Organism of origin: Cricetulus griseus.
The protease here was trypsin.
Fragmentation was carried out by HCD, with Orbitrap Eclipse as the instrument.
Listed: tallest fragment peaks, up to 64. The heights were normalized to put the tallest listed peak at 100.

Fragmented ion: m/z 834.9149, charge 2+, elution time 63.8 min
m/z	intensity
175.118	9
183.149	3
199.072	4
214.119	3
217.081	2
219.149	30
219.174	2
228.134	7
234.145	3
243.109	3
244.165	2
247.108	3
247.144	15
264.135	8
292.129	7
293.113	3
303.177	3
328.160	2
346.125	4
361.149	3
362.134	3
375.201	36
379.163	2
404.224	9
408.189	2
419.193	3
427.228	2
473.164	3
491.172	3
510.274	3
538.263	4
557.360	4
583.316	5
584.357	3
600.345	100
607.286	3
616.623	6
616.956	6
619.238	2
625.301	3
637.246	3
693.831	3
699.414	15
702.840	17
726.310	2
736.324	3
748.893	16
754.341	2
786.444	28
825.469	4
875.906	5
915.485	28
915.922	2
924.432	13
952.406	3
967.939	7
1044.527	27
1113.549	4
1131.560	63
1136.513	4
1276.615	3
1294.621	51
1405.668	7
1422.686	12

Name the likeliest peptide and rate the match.
FVQYSEESVPVTQR (confidence 99%)

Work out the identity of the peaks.
m/z 175.118: y1
m/z 199.072: int. SE-H2O
m/z 217.081: int. SE
m/z 219.149: a2
m/z 228.134: int. VQ
m/z 247.144: b2
m/z 264.135: int. QY-CO
m/z 292.129: int. QY
m/z 303.177: y2
m/z 346.125: int. SEE
m/z 361.149: int. QYS-H2O
m/z 375.201: b3
m/z 379.163: int. QYS
m/z 404.224: y3
m/z 538.263: b4
m/z 583.316: y5-NH3
m/z 600.345: y5
m/z 607.286: b5-H2O
m/z 625.301: b5
m/z 699.414: y6
m/z 702.840: y12-H2O++
m/z 736.324: b6-H2O
m/z 754.341: b6
m/z 786.444: y7
m/z 915.485: y8
m/z 952.406: b8-H2O
m/z 1044.527: y9
m/z 1113.549: y10-H2O
m/z 1131.560: y10
m/z 1276.615: y11-H2O
m/z 1294.621: y11
m/z 1405.668: y12-NH3
m/z 1422.686: y12

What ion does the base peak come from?
Peak m/z 600.345 -> y5: the last 5 residues (PVTQR), charge 1+.

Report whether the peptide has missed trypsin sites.
Zero missed sites.

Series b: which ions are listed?
b2, b3, b4, b5 and b6.